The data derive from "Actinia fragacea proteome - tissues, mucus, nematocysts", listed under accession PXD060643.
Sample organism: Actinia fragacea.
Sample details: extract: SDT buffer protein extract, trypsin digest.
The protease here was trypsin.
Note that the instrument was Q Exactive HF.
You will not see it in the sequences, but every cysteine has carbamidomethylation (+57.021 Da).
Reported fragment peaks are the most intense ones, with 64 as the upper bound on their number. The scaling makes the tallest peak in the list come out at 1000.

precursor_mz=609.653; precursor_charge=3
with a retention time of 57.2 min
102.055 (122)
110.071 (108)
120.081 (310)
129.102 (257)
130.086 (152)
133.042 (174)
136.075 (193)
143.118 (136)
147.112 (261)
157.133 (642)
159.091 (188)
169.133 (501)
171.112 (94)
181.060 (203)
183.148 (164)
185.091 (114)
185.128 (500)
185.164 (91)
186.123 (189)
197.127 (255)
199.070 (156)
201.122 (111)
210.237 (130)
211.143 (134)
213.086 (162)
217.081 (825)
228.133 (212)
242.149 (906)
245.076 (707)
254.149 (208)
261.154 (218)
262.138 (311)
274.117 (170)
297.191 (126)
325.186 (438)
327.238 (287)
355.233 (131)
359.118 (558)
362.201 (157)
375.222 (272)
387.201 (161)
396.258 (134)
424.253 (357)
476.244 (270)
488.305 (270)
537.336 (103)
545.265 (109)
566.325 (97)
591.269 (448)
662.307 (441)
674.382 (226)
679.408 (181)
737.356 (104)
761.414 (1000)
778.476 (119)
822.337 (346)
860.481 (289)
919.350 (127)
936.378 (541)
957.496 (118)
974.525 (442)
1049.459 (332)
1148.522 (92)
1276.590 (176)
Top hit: ALGLPVGAVINCADNTGGK
Match probability: 99%
Could also be: -
Monoisotopic mass: 1825.9356 Da
Matched intensity: 48%
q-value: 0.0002
Protein: Large ribosomal subunit protein uL14 (LOC116295442, A0A6P8HUQ6)
Neutral mass: 1825.937 Da
Peptide ends: one end was not made by the enzyme
Order taken from the database: A1-L2, P5-V6, G7-A8
Interpreted peaks: 242.149 (b3), 157.133 (a2), 936.378 (y9), 185.128 (b2), 591.269 (y6), 662.307 (y7), 325.186 (int PVGA), 424.253 (int PVGAV), 822.337 (y8), 1049.459 (y10), 327.238 (a4), 476.244 (y5), 147.112 (y1), 129.102 (y1-H2O), 261.154 (y3), 228.133 (int VGA), 254.149 (int PVG), 186.123 (y2-H2O), 679.408 (b8), 1276.590 (y13), 133.042 (imm C(cam)), 362.201 (y4), 130.086 (y1-NH3), 355.233 (b4), 919.350 (y9-NH3), 778.476 (b9), 537.336 (int PVGAVI), 1148.522 (y11)